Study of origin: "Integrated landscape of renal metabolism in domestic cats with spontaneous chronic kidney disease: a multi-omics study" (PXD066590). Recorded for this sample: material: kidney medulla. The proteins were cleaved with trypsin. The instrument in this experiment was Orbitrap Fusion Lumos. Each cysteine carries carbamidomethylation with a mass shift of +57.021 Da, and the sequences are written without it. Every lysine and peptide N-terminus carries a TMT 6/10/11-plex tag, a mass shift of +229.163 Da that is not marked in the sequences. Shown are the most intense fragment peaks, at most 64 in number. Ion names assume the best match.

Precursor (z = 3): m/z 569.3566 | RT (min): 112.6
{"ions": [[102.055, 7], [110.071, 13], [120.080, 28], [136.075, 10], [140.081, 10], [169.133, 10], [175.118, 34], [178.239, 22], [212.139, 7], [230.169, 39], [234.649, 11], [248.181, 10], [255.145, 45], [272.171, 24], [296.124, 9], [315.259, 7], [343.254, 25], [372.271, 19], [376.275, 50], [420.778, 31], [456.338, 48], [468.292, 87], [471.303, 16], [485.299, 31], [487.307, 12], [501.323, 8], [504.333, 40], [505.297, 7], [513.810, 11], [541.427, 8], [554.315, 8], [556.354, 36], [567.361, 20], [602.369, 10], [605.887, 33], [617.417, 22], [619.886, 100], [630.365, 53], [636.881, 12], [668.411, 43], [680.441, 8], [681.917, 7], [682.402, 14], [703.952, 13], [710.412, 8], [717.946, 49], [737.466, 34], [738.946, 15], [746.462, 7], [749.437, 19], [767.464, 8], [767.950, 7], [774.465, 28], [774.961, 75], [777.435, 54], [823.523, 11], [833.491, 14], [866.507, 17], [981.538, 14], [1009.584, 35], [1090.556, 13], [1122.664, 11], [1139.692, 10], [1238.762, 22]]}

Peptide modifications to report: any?
No.

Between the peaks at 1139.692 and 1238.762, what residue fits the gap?
That is a gap of 99.070, so it matches valine (V) (residue mass 99.068).

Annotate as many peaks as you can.
ion	m/z
y1	175.118
y2	272.171
y4	468.292
y4^2+	234.649
y5	567.361
y6	680.441
y7	737.466
y8	866.507
y9	981.538
y12^2+	682.402
b1	343.254
b2	456.338
b5^2+	420.778
b6^2+	485.299
b7^2+	513.810
b8	1139.692
b9	1238.762
b9^2+	619.886
b10^2+	668.411
b11^2+	717.946
y2-17	255.145
b5-17	823.523
b7-17	1009.584
b7-17^2+	505.297
b8-17	1122.664
a1	315.259
a3	541.427
imm E	102.055
tag ion	230.169

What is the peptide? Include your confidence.
LLIRDEGLVPVPR
Est. probability: 99%
Looks chimeric with: GLTEFPSELQK (3+, m/z 569.66): y1 376.275, b3 501.323, y2 504.333, y3 617.417, b4 630.365, y4 746.462, b5 777.435, y5 833.491, b8 1090.556